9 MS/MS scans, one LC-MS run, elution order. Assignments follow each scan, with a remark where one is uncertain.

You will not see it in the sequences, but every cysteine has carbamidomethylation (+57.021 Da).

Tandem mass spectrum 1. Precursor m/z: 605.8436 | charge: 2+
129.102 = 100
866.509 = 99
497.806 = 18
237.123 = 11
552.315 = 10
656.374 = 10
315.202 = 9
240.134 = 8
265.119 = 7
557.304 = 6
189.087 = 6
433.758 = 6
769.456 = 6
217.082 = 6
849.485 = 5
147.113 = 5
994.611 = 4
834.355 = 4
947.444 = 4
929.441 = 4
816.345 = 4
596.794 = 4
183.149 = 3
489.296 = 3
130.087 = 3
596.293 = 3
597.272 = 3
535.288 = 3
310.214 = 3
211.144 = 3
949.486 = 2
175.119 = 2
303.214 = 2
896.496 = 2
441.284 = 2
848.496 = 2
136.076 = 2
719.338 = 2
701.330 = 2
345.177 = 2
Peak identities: -
Proposed peptide: unassigned

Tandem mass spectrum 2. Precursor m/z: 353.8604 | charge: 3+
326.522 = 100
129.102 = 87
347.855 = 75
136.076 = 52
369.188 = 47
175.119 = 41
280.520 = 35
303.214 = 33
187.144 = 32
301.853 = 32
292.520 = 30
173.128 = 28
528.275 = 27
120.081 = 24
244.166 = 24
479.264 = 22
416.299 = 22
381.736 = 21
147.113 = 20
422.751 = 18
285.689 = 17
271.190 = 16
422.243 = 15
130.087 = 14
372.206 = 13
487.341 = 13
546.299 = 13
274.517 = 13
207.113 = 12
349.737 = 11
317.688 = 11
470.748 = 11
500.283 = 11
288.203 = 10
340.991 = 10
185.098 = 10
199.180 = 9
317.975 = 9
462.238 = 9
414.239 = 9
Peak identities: -
Proposed peptide: unassigned

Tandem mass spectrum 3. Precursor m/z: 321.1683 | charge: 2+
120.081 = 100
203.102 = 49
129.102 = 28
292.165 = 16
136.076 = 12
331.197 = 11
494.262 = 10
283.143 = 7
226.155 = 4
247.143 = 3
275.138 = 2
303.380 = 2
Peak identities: -
Proposed peptide: not identified

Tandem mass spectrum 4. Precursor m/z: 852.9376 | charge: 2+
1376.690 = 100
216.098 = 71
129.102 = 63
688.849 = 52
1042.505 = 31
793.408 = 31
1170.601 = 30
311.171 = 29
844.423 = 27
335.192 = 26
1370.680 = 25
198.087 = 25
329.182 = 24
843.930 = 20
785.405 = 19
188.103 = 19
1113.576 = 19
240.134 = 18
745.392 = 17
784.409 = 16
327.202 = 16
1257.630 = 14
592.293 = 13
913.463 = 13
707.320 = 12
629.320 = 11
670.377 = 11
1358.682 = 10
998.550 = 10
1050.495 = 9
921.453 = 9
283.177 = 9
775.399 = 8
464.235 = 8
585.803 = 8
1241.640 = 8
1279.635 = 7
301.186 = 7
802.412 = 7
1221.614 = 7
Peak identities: -
Proposed peptide: no peptide assigned

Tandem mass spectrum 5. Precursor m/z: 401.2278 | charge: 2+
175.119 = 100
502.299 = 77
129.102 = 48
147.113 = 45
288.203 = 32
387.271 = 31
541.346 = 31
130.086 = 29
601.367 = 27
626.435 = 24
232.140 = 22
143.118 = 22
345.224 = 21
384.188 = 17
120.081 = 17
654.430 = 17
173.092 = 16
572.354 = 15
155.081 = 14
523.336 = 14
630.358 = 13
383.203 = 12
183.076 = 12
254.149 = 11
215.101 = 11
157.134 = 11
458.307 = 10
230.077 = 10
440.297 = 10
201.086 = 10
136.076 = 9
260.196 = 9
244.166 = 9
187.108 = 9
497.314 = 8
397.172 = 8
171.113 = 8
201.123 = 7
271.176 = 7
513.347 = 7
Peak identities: -
Proposed peptide: unassigned

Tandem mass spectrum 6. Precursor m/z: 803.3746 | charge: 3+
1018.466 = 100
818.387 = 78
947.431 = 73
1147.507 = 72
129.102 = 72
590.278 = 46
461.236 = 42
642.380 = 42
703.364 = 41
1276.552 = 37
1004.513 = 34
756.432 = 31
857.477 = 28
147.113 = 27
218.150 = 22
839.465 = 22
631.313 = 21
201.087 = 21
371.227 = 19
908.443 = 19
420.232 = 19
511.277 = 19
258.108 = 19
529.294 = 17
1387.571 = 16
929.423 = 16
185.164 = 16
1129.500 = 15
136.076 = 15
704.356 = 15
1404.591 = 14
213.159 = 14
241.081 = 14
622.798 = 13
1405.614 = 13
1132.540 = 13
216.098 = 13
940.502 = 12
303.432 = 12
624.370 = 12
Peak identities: -
Proposed peptide: unknown

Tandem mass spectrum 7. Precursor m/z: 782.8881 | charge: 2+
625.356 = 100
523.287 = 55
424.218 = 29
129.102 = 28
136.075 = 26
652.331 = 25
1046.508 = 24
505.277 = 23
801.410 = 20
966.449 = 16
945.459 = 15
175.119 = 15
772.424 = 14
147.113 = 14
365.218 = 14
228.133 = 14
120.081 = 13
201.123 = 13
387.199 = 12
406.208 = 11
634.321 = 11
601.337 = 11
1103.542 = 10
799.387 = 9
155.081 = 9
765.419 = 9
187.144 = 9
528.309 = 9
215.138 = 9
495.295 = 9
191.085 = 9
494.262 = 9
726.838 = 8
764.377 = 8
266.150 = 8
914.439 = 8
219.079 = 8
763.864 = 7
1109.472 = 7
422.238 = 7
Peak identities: -
Proposed peptide: no peptide assigned

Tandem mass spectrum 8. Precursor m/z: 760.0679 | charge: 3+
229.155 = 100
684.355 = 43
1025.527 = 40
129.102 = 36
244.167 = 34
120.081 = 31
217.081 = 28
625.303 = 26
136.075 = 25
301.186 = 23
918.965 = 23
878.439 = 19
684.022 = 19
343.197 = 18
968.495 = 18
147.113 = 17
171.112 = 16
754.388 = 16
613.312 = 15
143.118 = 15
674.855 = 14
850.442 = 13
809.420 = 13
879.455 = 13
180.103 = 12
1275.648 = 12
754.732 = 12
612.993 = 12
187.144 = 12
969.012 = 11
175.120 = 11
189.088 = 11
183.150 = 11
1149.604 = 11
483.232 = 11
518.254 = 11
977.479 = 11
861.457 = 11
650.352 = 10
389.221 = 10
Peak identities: -
Proposed peptide: unknown

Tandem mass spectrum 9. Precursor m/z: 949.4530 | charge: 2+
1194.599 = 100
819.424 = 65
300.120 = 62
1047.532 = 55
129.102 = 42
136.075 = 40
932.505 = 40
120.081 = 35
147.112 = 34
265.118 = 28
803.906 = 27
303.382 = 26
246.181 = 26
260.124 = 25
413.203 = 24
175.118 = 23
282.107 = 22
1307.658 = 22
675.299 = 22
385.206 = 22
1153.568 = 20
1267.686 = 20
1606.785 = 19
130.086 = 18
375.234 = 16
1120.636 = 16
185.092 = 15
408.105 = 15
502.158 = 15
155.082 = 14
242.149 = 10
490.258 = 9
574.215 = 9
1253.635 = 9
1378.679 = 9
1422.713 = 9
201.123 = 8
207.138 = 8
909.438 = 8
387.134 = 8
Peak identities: -
Proposed peptide: not identified

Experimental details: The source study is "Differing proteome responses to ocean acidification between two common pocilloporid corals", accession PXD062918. Biological source: Stylophora pistillata. Conditions of this sample: material: whole body tissue; treatment: seawater pCO2 ~940 ppm; time: 62 days; medium: seawater at 28 C; method: Q Exactive HF, label-free. enzyme=trypsin. Precursor fragmentation: HCD.